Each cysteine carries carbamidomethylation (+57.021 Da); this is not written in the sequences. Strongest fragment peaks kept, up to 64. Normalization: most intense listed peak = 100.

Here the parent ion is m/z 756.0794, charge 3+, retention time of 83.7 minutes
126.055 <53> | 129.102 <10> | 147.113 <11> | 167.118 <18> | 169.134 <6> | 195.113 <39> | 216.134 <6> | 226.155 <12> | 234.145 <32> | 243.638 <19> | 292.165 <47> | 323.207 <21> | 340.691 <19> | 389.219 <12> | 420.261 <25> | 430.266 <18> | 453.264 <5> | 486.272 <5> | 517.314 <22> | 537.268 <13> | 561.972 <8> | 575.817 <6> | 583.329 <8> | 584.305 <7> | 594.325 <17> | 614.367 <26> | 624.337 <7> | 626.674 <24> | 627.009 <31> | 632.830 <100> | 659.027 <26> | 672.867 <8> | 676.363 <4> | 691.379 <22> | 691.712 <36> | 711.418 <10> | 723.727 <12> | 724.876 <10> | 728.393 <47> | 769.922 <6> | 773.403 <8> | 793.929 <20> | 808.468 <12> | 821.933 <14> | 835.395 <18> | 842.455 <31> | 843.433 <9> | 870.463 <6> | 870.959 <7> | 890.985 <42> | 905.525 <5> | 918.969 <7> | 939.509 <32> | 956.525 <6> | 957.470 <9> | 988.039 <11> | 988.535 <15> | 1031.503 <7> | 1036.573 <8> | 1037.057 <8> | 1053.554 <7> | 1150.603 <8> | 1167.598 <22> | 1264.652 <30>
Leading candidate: PPPPPPPPPKPPLNDPSNPVSK - confident, 99%
Molecular formula: C106H164N26O29; Bonds covered: 14 of 21; Protein match: Mitochondrial inner membrane m-AAA protease component YTA12 (YTA12, P40341); Location: 155-176; Organism: Saccharomyces cerevisiae; Precursor neutral mass: 2265.216 Da; Peptide ends: one end was not made by the enzyme
Peak identities: 129.102 (y1-H2O) | 147.113 (y1) | 167.118 (a2) | 195.113 (b2) | 216.134 (y2-H2O) | 226.155 (PK internal) | 234.145 (y2) | 292.165 (b3) | 323.207 (PPK internal) | 389.219 (b4) | 420.261 (PPPK internal) | 430.266 (y4) | 486.272 (b5) | 517.314 (PPPPK internal) | 537.268 (PPLND internal) | 583.329 (b6) | 584.305 (y11^2) | 614.367 (PPPPPK internal) | 632.830 (y12^2) | 659.027 (y19^3) | 691.379 (y20^3) | 691.712 (y20^3 iso1) | 723.727 (y21^3) | 728.393 (y7) | 769.922 (b15^2) | 793.929 (y15^2) | 842.455 (y16^2) | 890.985 (y17^2) | 939.509 (y18^2) | 957.470 (y9) | 988.039 (y19^2) | 988.535 (y19^2 iso1) | 1036.573 (y20^2) | 1167.598 (y11) | 1264.652 (y12)

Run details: Taxon: Saccharomyces cerevisiae. The study asks how assembly of respiratory complex IV and ATP synthase (complex V) is coordinated in yeast mitochondria, identifying the protein Mra1 as a brake on complex IV assembly. Mitochondria from wild-type and knockout yeast were analysed by complexome profiling (blue-native gel slices) and by differential label-free proteomics of triplicate mitochondrial preparations. Sample details: material: mitochondria. Digestion was done with trypsin. These spectra were measured on Orbitrap Exploris 480.